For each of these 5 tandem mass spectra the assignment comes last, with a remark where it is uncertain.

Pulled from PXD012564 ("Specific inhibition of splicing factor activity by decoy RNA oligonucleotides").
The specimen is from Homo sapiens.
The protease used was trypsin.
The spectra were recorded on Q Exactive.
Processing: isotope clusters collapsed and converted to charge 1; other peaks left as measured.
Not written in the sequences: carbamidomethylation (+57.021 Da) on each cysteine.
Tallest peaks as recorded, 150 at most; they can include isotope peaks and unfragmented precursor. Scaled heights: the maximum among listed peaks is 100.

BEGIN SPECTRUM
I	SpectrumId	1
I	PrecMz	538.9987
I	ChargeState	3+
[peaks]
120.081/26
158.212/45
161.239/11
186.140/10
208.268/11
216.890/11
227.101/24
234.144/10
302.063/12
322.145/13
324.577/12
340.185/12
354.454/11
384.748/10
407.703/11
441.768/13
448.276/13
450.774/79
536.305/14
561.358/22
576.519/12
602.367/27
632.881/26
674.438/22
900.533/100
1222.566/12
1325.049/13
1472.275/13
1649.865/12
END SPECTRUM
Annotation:
234.144: y2
448.276: y4
561.358: y5
674.438: y6
900.533: y8
450.774: y8(2+)
602.367: b5
441.768: y8-H2O(2+)
227.101: int PE
340.185: int LPE
120.081: imm(F)
Hits:
1. LKVNFLPEIITLSK, 90%
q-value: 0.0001; Species: Homo sapiens; Order not shown by the fragments: L1-F5, P7-E8, T11-L12, S13-K14

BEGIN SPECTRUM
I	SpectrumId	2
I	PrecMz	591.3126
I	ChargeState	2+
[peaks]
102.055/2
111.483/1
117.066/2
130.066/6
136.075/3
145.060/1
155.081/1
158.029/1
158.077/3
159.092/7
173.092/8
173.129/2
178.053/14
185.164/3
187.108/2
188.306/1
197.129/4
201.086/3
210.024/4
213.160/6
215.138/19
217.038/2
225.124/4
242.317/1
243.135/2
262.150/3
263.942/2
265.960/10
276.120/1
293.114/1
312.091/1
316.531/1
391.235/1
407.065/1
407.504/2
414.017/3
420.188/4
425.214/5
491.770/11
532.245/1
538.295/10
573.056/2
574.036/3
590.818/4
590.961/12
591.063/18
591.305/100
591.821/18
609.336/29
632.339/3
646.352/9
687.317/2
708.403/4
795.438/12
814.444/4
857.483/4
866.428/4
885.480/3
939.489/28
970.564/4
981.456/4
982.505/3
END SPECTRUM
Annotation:
262.150: y2
425.214: y3
538.295: y4
609.336: y5
708.403: y6
795.438: y7
939.489: y9
243.135: b2
225.124: b2-H2O
102.055: a1
215.138: a2
117.066: int GS-CO
145.060: int GS
187.108: int SV
136.075: imm(Y)
Hits:
1. ELGSSVALYSR, 99%
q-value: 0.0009; Species: Homo sapiens; Order not shown by the fragments: E1-L2, G3-S4, S10-R11

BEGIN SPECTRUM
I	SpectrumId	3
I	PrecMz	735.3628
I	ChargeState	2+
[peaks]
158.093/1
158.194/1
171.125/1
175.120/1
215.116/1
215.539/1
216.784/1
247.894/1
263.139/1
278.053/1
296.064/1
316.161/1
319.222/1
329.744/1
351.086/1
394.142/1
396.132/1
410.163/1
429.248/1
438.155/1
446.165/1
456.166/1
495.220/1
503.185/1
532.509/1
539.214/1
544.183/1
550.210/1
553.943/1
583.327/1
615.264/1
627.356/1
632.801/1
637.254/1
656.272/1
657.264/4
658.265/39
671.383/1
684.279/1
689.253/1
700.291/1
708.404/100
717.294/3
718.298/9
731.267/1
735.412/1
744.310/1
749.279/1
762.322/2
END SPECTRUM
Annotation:
175.120: y1
615.264: b5
744.310: b6
158.093: y1-NH3
708.404: y7-H2O
Hits:
1. MDRPDEGPPAKTR, 60%

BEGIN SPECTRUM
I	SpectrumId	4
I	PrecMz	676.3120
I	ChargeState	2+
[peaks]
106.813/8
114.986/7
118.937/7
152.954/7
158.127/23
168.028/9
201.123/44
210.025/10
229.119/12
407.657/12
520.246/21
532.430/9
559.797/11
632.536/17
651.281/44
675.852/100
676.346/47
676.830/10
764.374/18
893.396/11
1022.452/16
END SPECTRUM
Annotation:
520.246: y6
651.281: y7
764.374: y8
893.396: y9
1022.452: y10
229.119: b2
201.123: a2
Hits:
1. DITEEIMSGGGSR, 90%
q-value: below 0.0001; Species: Homo sapiens; Order not shown by the fragments: D1-I2, S8-R13

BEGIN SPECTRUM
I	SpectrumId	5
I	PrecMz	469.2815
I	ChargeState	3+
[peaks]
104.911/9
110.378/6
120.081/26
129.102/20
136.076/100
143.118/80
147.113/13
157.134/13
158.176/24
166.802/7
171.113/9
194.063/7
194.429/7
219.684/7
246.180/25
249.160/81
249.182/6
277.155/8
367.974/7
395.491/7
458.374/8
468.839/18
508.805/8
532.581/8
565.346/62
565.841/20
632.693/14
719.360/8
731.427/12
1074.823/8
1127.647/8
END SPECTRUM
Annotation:
147.113: y1
246.180: y2
731.427: y6
508.805: y9(2+)
565.346: y10(2+)
277.155: b2
129.102: y1-H2O
249.160: a2
136.076: imm(Y)
Hits:
1. YILATLLKEDVK, 90%
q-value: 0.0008; Species: Homo sapiens; Order not shown by the fragments: Y1-I2, A4-L6, L7-D10